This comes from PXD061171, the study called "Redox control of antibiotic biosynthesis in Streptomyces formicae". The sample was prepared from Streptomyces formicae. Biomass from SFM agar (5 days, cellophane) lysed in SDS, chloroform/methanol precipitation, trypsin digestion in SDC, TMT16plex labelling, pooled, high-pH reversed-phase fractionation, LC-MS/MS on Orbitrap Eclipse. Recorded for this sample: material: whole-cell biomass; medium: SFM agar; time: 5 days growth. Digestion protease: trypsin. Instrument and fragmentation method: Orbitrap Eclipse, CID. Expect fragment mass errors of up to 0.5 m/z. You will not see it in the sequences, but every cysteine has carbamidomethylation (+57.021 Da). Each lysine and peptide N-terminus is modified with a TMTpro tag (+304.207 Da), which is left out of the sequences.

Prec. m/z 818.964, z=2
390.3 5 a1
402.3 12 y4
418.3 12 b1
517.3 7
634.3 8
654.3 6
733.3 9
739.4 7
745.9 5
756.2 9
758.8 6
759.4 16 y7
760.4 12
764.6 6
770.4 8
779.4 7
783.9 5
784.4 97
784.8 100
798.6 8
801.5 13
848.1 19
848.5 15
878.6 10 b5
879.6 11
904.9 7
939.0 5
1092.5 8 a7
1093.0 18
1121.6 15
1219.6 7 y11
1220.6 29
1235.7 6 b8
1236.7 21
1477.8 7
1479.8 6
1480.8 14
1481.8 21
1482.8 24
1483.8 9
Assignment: IVFVDEIDAVGR
P(correct): 60%
Other contenders: something else - 40%